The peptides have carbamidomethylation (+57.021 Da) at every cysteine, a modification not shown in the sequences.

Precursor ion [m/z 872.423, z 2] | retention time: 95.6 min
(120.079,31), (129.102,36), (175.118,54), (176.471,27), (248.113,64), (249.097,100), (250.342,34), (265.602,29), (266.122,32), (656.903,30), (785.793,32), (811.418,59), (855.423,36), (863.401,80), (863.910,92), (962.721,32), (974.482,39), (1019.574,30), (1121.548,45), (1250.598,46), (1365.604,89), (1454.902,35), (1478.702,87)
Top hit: QHLDEFYTTFSSIR
Posterior probability: 0.90
Mods: none; Elemental formula: C79H114N20O25; Bonds covered: 7 of 13; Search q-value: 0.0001; Protein: Homoserine O-acetyltransferase (metAA, A0ABM5LY34); Position in protein: 83-96; Protein's organism: Bacillus atrophaeus
Annotated peaks:
(120.079,31) [Imm-F], (129.102,36) [unassigned], (175.118,54) [y1], (176.471,27) [unassigned], (248.113,64) [b2-H2O], (249.097,100) [b2-NH3], (250.342,34) [unassigned], (265.602,29) [unassigned], (266.122,32) [b2], (656.903,30) [unassigned], (785.793,32) [unassigned], (811.418,59) [y7], (855.423,36) [unassigned], (863.401,80) [prec-H2O++], (863.910,92) [prec-H2O++ 13C], (962.721,32) [unassigned], (974.482,39) [y8], (1019.574,30) [unassigned], (1121.548,45) [y9], (1250.598,46) [y10], (1365.604,89) [y11], (1454.902,35) [unassigned], (1478.702,87) [y12]

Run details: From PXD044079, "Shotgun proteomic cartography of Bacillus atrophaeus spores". Taxonomy: Bacillus atrophaeus ATCC 9372. Sample details: strain: ATCC 9372; material: spores; extract: SDS-PAGE single band, trypsin digest. Protease: trypsin. Data acquired on Q Exactive HF.